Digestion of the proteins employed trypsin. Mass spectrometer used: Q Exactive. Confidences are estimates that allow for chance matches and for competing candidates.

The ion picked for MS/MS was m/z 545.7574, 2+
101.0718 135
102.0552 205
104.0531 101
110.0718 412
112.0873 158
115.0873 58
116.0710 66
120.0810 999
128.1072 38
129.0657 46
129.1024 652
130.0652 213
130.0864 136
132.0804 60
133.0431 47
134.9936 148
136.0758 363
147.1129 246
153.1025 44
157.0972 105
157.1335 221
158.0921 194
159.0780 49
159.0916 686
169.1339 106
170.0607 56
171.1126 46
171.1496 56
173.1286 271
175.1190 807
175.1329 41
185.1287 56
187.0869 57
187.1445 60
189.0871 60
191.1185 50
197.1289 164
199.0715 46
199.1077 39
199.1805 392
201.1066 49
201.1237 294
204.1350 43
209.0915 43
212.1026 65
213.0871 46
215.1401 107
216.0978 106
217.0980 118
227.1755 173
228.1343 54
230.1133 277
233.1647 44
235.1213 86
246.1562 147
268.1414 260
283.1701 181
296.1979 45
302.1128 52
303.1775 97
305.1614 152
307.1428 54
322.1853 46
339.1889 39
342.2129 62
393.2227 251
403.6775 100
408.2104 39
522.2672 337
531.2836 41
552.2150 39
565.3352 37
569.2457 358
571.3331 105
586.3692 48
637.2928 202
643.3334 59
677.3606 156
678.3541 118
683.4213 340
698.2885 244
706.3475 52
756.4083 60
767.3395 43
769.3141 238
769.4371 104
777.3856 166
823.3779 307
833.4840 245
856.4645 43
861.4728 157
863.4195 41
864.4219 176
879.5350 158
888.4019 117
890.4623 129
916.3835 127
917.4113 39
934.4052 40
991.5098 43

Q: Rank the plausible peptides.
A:
1. [Gln->pyro-Glu]-QRWDEAFR (confidence 0.99)

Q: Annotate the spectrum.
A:
  101.07 imm. Q
  102.06 imm. E
  112.09 imm. R-NH3
  120.08 imm. F
  158.09 y1-NH3
  159.09 imm. W
  175.12 y1
  268.14 b2
  305.16 y2-NH3
  322.19 y2
  393.22 y3
  403.68 y6-NH3^2
  522.27 y4
  552.22 b4-NH3
  569.25 b4
  637.29 y5
  698.29 b5
  769.31 b6
  823.38 y6
  888.40 a7
  916.38 b7

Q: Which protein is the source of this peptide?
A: DNA repair nuclease/redox regulator APEX1 (APEX1, P27695), residues 186 to 193.